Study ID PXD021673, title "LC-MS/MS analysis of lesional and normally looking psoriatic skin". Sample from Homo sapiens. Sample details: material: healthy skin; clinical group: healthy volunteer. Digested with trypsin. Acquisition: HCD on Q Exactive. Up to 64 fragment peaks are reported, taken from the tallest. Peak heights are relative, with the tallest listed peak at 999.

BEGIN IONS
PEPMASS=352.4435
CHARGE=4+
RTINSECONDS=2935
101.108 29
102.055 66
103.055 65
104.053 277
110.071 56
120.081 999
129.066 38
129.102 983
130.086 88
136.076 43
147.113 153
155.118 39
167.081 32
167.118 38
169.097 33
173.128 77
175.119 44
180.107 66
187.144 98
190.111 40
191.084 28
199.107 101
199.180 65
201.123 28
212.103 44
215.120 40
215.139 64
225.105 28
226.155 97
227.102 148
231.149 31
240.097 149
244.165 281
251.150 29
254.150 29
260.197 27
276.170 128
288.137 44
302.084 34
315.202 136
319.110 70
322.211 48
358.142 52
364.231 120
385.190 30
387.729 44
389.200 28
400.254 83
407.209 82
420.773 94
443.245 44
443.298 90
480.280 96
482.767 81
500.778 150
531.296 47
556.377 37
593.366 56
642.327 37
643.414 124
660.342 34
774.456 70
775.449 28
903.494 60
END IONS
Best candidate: FKMPEMSIKAPK
P(correct): 99%
PTMs: none | Theoretical neutral mass: 1405.7462 Da | Precursor error: -0.9 ppm | Intensity explained: 72% | Bonds covered: 10 of 11 | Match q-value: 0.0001 | Source protein: Neuroblast differentiation-associated protein AHNAK (AHNAK, Q09666) | Position in protein: 4709-4720 | Organism: Homo sapiens | Neutral mass: 1405.745 Da
Interpreted peaks: {"imm K": 101.108, "imm E": 102.055, "imm M": 104.053, "imm F": 120.081, "y1-18": 129.102, "y1-17": 130.086, "y1": 147.113, "int(AP)": 169.097, "int(SI-28)": 173.128, "int(PE-28)": 199.107, "int(SI)": 201.123, "y6^3": 215.139, "y2-18": 226.155, "int(PE)": 227.102, "y2": 244.165, "b2": 276.170, "y3": 315.202, "y6^2": 322.211, "int(MPE)": 358.142, "y7^2": 387.729, "b3-18": 389.200, "int(SIKA)": 400.254, "b3": 407.209, "y8-18^2": 443.245, "y4": 443.298, "y9^2": 500.778, "y5": 556.377, "y6": 643.414, "y7": 774.456, "y8": 903.494}